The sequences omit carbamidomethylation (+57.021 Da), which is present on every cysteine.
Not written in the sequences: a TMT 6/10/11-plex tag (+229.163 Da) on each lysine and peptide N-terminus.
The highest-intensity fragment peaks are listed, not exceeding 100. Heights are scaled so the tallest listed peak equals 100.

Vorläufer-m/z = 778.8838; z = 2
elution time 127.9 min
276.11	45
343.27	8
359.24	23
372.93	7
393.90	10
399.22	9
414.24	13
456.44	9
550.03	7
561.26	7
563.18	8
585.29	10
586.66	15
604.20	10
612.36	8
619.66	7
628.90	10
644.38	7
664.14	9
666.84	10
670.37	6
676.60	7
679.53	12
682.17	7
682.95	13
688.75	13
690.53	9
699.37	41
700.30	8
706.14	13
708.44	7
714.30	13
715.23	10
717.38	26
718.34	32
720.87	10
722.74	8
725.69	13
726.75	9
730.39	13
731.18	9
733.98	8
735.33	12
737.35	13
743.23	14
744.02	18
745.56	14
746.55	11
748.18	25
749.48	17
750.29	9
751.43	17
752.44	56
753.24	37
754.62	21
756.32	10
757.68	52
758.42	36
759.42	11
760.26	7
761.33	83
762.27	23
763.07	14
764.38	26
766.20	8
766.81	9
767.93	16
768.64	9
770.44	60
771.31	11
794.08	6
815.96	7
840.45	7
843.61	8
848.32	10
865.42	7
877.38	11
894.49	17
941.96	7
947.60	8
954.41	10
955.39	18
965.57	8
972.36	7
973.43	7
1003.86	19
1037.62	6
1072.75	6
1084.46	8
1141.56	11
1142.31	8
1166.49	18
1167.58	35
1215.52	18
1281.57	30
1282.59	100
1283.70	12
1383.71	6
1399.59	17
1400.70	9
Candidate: LLEEYSSDDTR
Reliability: fairly high
Alternative assignments: nothing close
Modified residues: only the fixed ones | Error: -2.5 ppm | Intensity explained: 9% | Bonds covered: 7 of 10 | Protein: Utrophin (Utrn, G3V7L1)
Annotation: 276.11 -> y2 | 343.27 -> b1 | 456.44 -> b2 | 585.29 -> b3 | 714.30 -> b4 | 877.38 -> b5 | 972.36 -> y8 | 1166.49 -> b8 | 1281.57 -> b9

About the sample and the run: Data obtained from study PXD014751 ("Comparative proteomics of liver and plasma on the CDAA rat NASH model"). Sample source (organism): Rattus norvegicus. Recorded for this sample: strain: Han Wistar (RjHan:WI); time: 12 weeks on diet; diet: CDAA and CSAA animals mixed in one TMT plex. The peptides come from proteins digested with trypsin. MS2 spectra: CID, acquired on Orbitrap Fusion Lumos. Fragment m/z values are accurate only to about 0.5.